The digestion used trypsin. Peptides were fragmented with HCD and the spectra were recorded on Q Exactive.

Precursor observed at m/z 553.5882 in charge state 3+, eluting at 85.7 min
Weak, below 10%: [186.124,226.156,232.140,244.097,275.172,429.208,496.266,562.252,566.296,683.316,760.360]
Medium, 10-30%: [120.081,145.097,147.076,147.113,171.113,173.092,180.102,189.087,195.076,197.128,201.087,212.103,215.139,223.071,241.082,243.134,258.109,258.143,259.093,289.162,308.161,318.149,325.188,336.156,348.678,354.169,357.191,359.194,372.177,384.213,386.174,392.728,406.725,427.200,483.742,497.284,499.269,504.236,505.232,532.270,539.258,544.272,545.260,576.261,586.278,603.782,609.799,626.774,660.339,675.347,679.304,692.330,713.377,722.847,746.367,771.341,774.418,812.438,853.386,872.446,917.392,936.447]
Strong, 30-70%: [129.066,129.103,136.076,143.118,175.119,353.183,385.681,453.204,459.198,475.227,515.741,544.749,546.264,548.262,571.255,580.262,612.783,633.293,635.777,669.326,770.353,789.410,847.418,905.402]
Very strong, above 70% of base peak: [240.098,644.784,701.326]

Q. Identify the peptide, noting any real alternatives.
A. EQLEELM(ox)HSAGEGGR (very high, 99%)

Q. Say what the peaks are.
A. 175.119 -> y1+; 232.140 -> y2+; 240.098 -> b2-H2O+; 241.082 -> b2-NH3+; 258.109 -> b2+; 289.162 -> y3+; 353.183 -> b3-H2O+; 354.169 -> b3-NH3+; 372.177 -> internal-LEE; 385.681 -> y8++; 427.200 -> y9-CH4SO++; 459.198 -> y9++; 475.227 -> y5+; 483.742 -> y10-CH4SO++; 515.741 -> y10++; 546.264 -> y6+; 548.262 -> y11-CH4SO++; 571.255 -> y11-H2O++; 580.262 -> y11++; 612.783 -> y12-CH4SO++; 633.293 -> y7+; 635.777 -> y12-H2O++; 644.784 -> y12++; 669.326 -> y13-CH4SO++; 701.326 -> y13++; 770.353 -> y8+; 853.386 -> y9-CH4SO+; 917.392 -> y9+

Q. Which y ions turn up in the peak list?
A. y1, y2, y3, y5, y6, y7, y8, y9, y10, y11, y12 and y13.